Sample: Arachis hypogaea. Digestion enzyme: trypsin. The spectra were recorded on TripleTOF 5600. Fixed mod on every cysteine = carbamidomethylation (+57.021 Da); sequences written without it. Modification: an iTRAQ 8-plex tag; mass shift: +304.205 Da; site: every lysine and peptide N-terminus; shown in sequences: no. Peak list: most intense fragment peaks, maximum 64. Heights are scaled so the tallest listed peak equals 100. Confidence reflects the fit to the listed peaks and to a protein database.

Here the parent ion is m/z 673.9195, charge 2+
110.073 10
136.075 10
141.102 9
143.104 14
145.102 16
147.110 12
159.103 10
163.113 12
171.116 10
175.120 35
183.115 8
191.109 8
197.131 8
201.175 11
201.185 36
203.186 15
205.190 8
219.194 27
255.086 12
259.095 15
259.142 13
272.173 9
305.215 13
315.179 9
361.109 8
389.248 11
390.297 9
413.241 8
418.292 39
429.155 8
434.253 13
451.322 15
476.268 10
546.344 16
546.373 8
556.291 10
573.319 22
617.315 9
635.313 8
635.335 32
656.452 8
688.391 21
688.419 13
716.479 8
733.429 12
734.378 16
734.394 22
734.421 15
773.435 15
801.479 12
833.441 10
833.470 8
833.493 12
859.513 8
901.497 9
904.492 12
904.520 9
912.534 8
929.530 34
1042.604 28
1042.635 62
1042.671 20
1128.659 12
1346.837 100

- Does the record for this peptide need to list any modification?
  No, there is none to report.

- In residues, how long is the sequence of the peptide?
  9 residues in total.

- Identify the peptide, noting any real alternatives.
  LQIGLELTR, 99%

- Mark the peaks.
  175.120: y1 | 389.248: y3 | 688.391: y6 | 801.479: y7 | 929.530: y8 | 418.292: b1 | 546.344: b2 | 259.142: y2-NH3 | 390.297: a1

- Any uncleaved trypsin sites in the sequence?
  No missed cleavages.

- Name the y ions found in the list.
  y1, y3, y6, y7 and y8.